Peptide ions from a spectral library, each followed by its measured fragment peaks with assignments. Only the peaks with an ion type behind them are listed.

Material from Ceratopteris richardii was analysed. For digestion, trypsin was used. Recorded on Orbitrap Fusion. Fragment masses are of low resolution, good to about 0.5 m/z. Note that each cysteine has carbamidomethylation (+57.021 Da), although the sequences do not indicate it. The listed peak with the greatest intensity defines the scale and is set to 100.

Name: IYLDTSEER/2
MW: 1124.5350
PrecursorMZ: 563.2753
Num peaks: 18
249.1 22 a(2)+
277.1 27 b(2)+
390.2 10 b(3)+
433.2 4 y(3)+
505.3 5 b(4)+
520.2 6 y(4)+
553.9 70 precursor-H2O++
588.3 3 b(5)-H2O+
606.4 3 b(5)+
621.3 8 y(5)+
718.3 4 y(6)-H2O+
736.3 36 y(6)+
737.3 10 y(6)+ iso1
822.5 3 b(7)+
831.4 3 y(7)-H2O+
849.3 100 y(7)+
850.3 34 y(7)+ iso1
1012.4 5 y(8)+
How sure: 0.99

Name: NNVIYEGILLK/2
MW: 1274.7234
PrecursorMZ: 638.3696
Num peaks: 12
229.1 10 b(2)+
328.2 42 b(3)+
441.3 14 b(4)+
604.4 13 b(5)+
629.5 69 precursor-H2O++
672.4 10 y(6)+
817.5 12 y(7)-H2O+
835.4 69 y(7)+
836.4 32 y(7)+ iso1
948.5 100 y(8)+
949.5 37 y(8)+ iso1
1047.7 21 y(9)+
How sure: 0.99

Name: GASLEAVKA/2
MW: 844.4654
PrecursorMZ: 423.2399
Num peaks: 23
129.1 7 b(2)+
218.1 16 y(2)+
311.2 5 b(4)-H2O+
317.2 4 y(3)+
329.1 5 b(4)+
359.3 10 y(7)++
378.7 71 b(8)++
388.2 9 y(4)+
389.4 3 y(4)+ iso1
414.1 100 precursor-H2O++
458.2 9 b(5)+
459.2 3 b(5)+ iso1
517.3 14 y(5)+
518.3 3 y(5)+ iso1
529.1 6 b(6)+
610.3 11 b(7)-H2O+
611.4 3 b(7)-H2O+ iso1
628.3 51 b(7)+
629.2 14 b(7)+ iso1
717.3 12 y(7)+
718.3 5 y(7)+ iso1
756.3 20 b(8)+
757.2 4 b(8)+ iso1
How sure: 0.99

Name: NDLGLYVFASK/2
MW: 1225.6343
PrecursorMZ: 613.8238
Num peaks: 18
230.1 12 b(2)+
343.2 42 b(3)+
400.2 9 b(4)+
452.3 25 y(4)+
513.3 26 b(5)+
514.2 10 b(5)+ iso1
551.4 18 y(5)+
556.8 12 y(10)++
676.4 11 b(6)+
714.4 48 y(6)+
715.4 22 y(6)+ iso1
757.4 30 b(7)-H2O+
758.5 18 b(7)-H2O+ iso1
775.4 16 b(7)+
884.5 100 y(8)+
885.5 46 y(8)+ iso1
997.6 39 y(9)+
998.5 21 y(9)+ iso1
How sure: 0.99